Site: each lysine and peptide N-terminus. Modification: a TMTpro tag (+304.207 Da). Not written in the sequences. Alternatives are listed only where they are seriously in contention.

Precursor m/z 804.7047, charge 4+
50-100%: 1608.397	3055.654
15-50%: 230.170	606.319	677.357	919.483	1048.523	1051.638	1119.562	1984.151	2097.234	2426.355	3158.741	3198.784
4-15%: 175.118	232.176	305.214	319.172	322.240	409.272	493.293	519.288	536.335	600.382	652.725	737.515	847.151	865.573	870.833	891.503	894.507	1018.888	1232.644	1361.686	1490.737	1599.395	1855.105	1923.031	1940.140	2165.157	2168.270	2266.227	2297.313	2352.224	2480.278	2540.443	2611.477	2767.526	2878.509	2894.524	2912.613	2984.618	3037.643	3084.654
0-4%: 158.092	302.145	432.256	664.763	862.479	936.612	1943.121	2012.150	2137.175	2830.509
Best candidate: KQADLEKEELAEELASSLSGR (99%)
Modifications: only the fixed ones
Monoisotopic mass: 3214.7867 Da
Mass error: +0.9 ppm
Share of listed intensity explained: 60%
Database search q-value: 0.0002
Protein: Myosin-11 (Myh11, O08638)
Position in protein: 1704-1724
Protein's organism: Mus musculus
Observed mass: 3214.790 Da
Residues the ladder does not order: L5-E6, S19-G20
Fragment assignments: 175.118 (y1 +R) | 319.172 (y3 +SG) | 432.256 (y4 +L) | 519.288 (y5 +S) | 606.319 (y6 +S) | 677.357 (y7 +A) | 919.483 (y9 +EL) | 1048.523 (y10 +E) | 1119.562 (y11 +A) | 1232.644 (y12 +L) | 1361.686 (y13 +E) | 1490.737 (y14 +E) | 1923.031 (y15 +K) | 2165.157 (y17 +LE) | 737.515 (b1 +K) | 865.573 (b2 +Q) | 936.612 (b3 +A) | 1051.638 (b4 +D) | 1855.105 (b8) | 1984.151 (b9 +E) | 2097.234 (b10 +L) | 2168.270 (b11 +A) | 2297.313 (b12 +E) | 2426.355 (b13 +E) | 847.151 (b14 3+ +L) | 870.833 (b15 3+ +A) | 158.092 (y1-NH3) | 302.145 (y3-NH3) | 2767.526 (b17-NH3) | 1608.397 (prec 2+) | 305.214 (cleaved tag)

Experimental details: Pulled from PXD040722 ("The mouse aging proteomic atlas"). Organism(s): Mus musculus. The sample: strain: C57BL/6J; genotype: wild type; mixed in run: ages 6, 15, 24 and 30 months. The protease here was trypsin. Spectra were acquired on Orbitrap Fusion Lumos.